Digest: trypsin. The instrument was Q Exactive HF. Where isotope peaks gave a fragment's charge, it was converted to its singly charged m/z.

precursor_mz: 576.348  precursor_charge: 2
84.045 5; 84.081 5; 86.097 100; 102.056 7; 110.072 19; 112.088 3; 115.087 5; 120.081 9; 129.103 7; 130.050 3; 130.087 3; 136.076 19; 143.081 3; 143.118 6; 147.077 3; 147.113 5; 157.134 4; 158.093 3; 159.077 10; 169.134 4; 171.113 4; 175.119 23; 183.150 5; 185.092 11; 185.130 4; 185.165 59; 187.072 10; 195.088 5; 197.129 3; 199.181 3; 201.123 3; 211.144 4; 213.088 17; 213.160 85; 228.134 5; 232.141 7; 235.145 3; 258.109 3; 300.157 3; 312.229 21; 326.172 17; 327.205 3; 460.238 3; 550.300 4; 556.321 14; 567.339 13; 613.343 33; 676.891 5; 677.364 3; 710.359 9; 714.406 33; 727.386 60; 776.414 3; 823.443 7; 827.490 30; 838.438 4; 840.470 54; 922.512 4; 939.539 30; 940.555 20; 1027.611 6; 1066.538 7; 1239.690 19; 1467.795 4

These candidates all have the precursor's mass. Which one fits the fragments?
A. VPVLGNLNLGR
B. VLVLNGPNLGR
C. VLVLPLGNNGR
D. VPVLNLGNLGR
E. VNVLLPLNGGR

B (VLVLNGPNLGR).

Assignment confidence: secure
Peak labels: 175.12 -> y1; 232.14 -> y2; 556.32 -> y5; 613.34 -> y6; 727.39 -> y7; 840.47 -> y8; 939.54 -> y9; 213.16 -> b2; 312.23 -> b3; 158.09 -> y1-NH3; 710.36 -> y7-NH3; 823.44 -> y8-NH3; 922.51 -> y9-NH3; 185.17 -> a2; 567.34 -> p-H2O^2+; 143.12 -> internal-LG-CO; 171.11 -> internal-LG; 228.13 -> internal-LN; 327.21 -> internal-VLN; 86.10 -> L/I immonium; 112.09 -> R-NH3 immonium